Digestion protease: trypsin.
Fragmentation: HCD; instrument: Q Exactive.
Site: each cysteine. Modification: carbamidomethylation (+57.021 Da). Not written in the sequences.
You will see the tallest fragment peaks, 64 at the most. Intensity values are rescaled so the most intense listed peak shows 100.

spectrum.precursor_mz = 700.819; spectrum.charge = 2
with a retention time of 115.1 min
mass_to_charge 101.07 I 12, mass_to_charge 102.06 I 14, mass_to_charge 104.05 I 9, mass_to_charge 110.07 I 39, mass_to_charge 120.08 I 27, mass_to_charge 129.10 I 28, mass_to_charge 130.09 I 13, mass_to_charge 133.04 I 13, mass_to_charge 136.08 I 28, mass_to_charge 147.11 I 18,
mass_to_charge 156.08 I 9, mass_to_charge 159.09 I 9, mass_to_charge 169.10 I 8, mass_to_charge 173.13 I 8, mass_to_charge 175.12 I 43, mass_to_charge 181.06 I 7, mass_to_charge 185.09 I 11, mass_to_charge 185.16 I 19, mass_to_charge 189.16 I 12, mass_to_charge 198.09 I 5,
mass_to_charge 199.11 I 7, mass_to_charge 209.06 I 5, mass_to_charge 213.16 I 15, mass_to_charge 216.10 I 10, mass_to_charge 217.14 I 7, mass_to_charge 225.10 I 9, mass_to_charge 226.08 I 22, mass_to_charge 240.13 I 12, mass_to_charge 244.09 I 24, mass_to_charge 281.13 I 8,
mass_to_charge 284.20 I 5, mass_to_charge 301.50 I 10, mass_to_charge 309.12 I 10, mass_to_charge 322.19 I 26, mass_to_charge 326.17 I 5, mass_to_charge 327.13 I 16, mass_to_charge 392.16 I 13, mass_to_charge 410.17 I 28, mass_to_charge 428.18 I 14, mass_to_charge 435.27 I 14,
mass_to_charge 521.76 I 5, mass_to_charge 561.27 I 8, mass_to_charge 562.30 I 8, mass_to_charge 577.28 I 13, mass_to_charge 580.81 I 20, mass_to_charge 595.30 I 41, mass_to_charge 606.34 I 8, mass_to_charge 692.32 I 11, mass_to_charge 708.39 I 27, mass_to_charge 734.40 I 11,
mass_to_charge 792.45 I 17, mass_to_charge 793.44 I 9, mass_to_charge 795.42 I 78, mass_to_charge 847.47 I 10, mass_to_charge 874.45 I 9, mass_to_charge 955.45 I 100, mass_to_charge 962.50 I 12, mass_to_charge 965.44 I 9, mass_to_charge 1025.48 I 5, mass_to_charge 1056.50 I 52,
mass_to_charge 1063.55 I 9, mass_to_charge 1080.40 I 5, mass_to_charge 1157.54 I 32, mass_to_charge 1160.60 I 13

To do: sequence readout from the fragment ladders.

Charge 2+ and m/z 700.819 put the neutral mass of the precursor at 1399.623 Da.

y ladder (C-terminus first), start = water + proton (19.018):
y1 175.12: +156.10 = R
y2 322.19: +147.07 = F
y3 435.27: +113.08 = L/I
y4 595.30: +160.03 = C(+57.02)
y5 708.39: +113.09 = L/I
y6 795.42: +87.03 = S
y7 955.45: +160.03 = C(+57.02)
y8 1056.50: +101.05 = T
y9 1157.54: +101.04 = T
Step from the final y ion to the whole peptide (MH+): 243.09 = a gap consistent with D + Q, or E + N, or G + W

What the steps support is (243.09 Da)TTCSLCLFR; they leave the rest open. L stands for leucine or isoleucine, which have the same mass.

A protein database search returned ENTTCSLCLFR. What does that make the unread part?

- EN: calculated 243.086, observed 243.09
The whole peptide comes to 1399.622 Da, against 1399.623 measured.

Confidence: almost certain
Interpreted peaks:
955.45 y7
795.42 y6
1056.50 y8
175.12 y1
595.30 y4
1157.54 y9
120.08 immonium F
708.39 y5
322.19 y2
244.09 b2
226.08 b2-H2O
327.13 b3-H2O
435.27 y3
102.06 a1
428.18 b4-H2O
133.04 immonium C(cam)
216.10 a2